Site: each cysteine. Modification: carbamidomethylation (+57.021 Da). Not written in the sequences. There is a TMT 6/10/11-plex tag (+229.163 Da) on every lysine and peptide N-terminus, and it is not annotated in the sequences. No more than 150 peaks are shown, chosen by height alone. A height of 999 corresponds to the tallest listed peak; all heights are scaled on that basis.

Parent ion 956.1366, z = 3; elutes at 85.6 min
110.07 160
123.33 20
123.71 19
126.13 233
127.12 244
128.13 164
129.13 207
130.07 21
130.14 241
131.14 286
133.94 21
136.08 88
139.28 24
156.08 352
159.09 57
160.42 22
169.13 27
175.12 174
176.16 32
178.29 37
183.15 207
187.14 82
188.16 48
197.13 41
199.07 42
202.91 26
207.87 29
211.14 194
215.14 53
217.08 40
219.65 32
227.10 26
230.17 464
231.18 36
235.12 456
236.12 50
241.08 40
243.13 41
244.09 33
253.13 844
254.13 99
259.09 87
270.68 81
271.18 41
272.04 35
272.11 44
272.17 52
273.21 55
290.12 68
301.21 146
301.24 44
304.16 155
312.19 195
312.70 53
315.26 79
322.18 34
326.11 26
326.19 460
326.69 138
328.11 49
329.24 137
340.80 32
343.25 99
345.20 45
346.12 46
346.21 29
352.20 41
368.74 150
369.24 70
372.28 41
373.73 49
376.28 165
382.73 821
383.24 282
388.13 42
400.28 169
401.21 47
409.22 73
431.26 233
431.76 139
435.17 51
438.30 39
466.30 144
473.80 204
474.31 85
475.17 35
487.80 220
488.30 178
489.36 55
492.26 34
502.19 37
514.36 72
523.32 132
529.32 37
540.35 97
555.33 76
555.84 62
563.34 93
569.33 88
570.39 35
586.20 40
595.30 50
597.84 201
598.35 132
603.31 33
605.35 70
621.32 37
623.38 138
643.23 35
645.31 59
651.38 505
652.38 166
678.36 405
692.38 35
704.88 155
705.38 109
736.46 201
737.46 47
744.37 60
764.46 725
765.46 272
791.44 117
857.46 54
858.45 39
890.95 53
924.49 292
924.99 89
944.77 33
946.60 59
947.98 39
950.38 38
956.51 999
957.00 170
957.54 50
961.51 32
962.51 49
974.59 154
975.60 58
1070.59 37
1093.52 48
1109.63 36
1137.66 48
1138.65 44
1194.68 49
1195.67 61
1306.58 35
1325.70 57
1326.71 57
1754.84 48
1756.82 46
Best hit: VHGQLPLYGMTIEESEEEWGVPH (near certain, 99%)
Modifications: only the fixed ones; Monoisotopic mass: 2865.3846 Da; Mass error: +1.2 ppm; Matched intensity: 63%; Bonds covered: 14 of 22; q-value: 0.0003; From protein: FERM, ARHGEF and pleckstrin domain-containing protein 1 (Farp1, F8VPU2); Protein positions: 804-826; Organism: Mus musculus; Termini: one end was not made by the enzyme; Stretches of unproven order: M10-E18
Marked peaks:
m/z 110.07: H immonium
m/z 126.13: reporter ion
m/z 127.12: reporter ion
m/z 128.13: reporter ion
m/z 129.13: reporter ion
m/z 130.14: reporter ion
m/z 131.14: reporter ion
m/z 136.08: Y immonium
m/z 156.08: y1
m/z 159.09: W immonium
m/z 169.13: int. VP-CO
m/z 183.15: int. LP-CO
m/z 187.14: int. TI-CO
m/z 197.13: int. VP
m/z 199.07: int. ES-H2O
m/z 211.14: int. LP
m/z 215.14: int. TI
m/z 217.08: int. ES
m/z 230.17: tag ion
m/z 231.18: tag ion iso1
m/z 235.12: y2-H2O
m/z 236.12: y2-H2O iso1
m/z 241.08: int. EE-H2O
m/z 243.13: int. IE
m/z 253.13: y2
m/z 254.13: y2 iso1
m/z 259.09: int. EE
m/z 272.11: int. GMT-H2O
m/z 290.12: int. GMT
m/z 301.24: a1
m/z 326.19: b4 2+
m/z 326.69: b4 2+ iso1
m/z 328.11: int. EES-H2O
m/z 329.24: b1
m/z 346.12: int. EES
m/z 352.20: y3
m/z 373.73: b5-H2O 2+
m/z 382.73: b5 2+
m/z 383.24: b5 2+ iso1
m/z 388.13: int. EEE
m/z 409.22: y4
m/z 431.26: b6 2+
m/z 431.76: b6 2+ iso1
m/z 438.30: a2
m/z 466.30: b2
m/z 475.17: int. EESE
m/z 487.80: b7 2+
m/z 488.30: b7 2+ iso1
m/z 502.19: int. EEWG
m/z 523.32: b3
m/z 569.33: b8 2+
m/z 595.30: y5
m/z 597.84: b9 2+
m/z 623.38: a4
m/z 651.38: b4
m/z 652.38: b4 iso1
m/z 704.88: b11-H2O 2+
m/z 705.38: b11-H2O 2+ iso1
m/z 736.46: a5
m/z 764.46: b5
m/z 765.46: b5 iso1
m/z 946.60: a7
m/z 974.59: b7
m/z 975.60: b7 iso1
m/z 1137.66: b8
m/z 1138.65: b8 iso1
m/z 1194.68: b9

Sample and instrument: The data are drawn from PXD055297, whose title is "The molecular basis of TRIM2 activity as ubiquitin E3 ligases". The study's record names Homo sapiens and Mus musculus. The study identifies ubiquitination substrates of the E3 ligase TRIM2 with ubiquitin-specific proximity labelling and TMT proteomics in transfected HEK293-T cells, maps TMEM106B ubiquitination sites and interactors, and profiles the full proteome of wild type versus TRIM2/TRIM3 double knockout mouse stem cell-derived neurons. Sample conditions: method: TMT isobaric labelling, high pH reversed-phase fractionation, nanoLC-MS/MS DDA; fraction: fraction 11. Proteins were proteolysed with trypsin. Fragmented using HCD.